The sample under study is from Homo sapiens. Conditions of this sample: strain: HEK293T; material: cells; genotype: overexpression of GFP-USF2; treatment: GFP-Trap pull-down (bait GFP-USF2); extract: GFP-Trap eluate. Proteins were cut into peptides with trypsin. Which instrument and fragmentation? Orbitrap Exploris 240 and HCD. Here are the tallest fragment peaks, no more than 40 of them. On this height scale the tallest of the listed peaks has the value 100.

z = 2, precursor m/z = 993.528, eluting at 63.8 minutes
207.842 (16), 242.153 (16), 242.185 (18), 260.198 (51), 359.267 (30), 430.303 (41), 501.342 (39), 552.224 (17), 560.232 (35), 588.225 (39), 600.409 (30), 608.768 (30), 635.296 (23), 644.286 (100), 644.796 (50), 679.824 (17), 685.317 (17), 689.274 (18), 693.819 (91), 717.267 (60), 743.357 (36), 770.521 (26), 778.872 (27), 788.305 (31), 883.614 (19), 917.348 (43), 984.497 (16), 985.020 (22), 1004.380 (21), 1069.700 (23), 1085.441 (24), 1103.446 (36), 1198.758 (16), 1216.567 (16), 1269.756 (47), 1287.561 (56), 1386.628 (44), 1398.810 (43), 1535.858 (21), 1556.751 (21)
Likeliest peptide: GFMDHEAESVLAVVAAVLK - very strong, 99%
Modified residues: none
Intensity explained: 87%
Specificity: one end was not made by the enzyme
Order not fixed by the main ion series: G1-D4, L18-K19
Peak annotations:
- 242.185: y2-H2O
- 260.198: y2
- 359.267: y3
- 430.303: y4
- 501.342: y5
- 552.224: b10 2+
- 560.232: a5
- 588.225: b5
- 600.409: y6
- 608.768: b11 2+
- 644.286: b12 2+
- 689.274: a6
- 693.819: b13 2+
- 717.267: b6
- 743.357: b14 2+
- 770.521: y8
- 778.872: b15 2+
- 788.305: b7
- 883.614: y9
- 917.348: b8
- 985.020: prec-NH3 2+
- 1004.380: b9
- 1069.700: y11
- 1085.441: b10-H2O
- 1103.446: b10
- 1198.758: y12
- 1269.756: y13
- 1287.561: b12
- 1386.628: b13
- 1398.810: y14
- 1535.858: y15
- 1556.751: b15